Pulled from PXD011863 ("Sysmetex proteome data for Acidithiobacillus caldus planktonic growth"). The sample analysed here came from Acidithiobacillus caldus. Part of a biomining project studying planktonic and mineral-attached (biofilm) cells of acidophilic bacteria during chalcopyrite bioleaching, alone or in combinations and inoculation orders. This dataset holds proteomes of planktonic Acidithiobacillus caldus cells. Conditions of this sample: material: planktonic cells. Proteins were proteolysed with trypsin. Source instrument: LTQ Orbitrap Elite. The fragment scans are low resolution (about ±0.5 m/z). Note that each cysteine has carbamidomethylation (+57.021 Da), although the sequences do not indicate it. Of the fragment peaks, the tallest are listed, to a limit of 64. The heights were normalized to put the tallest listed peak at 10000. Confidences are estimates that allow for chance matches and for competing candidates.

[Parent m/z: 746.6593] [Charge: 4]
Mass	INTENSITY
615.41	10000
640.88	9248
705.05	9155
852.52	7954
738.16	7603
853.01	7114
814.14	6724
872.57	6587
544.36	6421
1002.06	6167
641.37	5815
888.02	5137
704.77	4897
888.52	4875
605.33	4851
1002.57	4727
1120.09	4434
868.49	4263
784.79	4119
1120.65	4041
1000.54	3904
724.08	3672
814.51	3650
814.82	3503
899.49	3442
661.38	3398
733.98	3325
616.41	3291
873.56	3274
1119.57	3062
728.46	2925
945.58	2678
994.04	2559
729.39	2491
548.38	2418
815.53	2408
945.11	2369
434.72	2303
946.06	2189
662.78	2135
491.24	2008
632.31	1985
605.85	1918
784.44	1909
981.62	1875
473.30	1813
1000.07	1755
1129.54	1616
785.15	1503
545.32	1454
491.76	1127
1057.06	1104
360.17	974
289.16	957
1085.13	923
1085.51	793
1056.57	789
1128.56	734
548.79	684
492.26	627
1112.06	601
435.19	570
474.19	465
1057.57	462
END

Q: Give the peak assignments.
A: 289.16: y3, 360.17: y4, 473.30: y5, 544.36: y6, 615.41: y7, 728.46: y8, 872.57: y10, 852.52: y18^2+, 888.02: y19^2+, 945.11: y20^2+, 1002.06: y21^2+, 868.49: b8, 434.72: b8^2+, 981.62: b9, 491.24: b9^2+, 605.33: b11^2+, 640.88: b12^2+, 1000.07: b19^2+, 1056.57: b20^2+, 705.05: b20^3+, 1085.13: b21^2+, 724.08: b21^3+, 1128.56: b22^2+, 899.49: b27^3+, 548.38: b10^2+ or b16^3+, 474.19: y5 isotope, 545.32: y6 isotope, 616.41: y7 isotope, 873.56: y10 isotope

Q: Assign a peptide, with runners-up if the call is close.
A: MARPDLALINNAGPAHIENLGSIAAIAAAK
Confidence in the match: 0.99

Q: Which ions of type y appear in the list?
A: y3, y4, y5, y6, y7, y8, y10, y18, y19, y20 and y21.

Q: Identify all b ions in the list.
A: b8, b9, b11, b12, b19, b20, b21, b22 and b27.

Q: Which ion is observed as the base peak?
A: m/z 615.41 corresponds to y7, i.e. the last 7 residues (AAIAAAK), charge 1+.